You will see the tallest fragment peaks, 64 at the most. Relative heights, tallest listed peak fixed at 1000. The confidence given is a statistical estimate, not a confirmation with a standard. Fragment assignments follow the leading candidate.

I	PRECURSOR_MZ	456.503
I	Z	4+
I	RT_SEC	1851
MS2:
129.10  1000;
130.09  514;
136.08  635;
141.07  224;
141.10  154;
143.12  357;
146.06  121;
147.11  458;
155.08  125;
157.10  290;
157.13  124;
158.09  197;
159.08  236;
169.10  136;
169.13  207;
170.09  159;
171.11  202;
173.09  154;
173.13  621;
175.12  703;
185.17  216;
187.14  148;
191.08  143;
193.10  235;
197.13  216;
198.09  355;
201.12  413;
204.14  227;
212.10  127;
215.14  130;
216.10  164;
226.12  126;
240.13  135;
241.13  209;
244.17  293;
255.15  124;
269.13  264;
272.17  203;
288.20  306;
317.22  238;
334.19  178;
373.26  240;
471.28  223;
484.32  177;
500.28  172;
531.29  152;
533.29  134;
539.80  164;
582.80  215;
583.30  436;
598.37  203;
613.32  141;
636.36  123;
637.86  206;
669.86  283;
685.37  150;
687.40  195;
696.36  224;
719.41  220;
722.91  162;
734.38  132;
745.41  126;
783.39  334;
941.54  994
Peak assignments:
* 175.12 = y1
* 373.26 = y3
* 745.41 = y6
* 941.54 = y8
* 471.28 = y8²⁺
* 539.80 = y9²⁺
* 613.32 = y10²⁺
* 669.86 = y11²⁺
* 719.41 = y12²⁺
* 157.10 = b2
* 158.09 = y1-NH3
* 531.29 = y9-NH3²⁺
* 637.86 = y11-CH4SO²⁺
* 687.40 = y12-CH4SO²⁺
* 129.10 = a2
* 198.09 = int. GGT-H2O
* 216.10 = int. GGT
* 334.19 = int. HPV
Top candidate: VGGTAVLM[+15.9949]HPVKEDVVR - firm, 99%
Explained intensity: 35%
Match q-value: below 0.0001
Order not fixed by the main ion series: V1-G2, G3-A5, P10-V11, K12-D14

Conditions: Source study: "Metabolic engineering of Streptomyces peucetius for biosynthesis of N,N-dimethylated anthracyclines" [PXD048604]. Source organism: Streptomyces peucetius subsp. caesius. The proteins underwent trypsin digestion. Spectra from Q Exactive HF, fragmentation method HCD.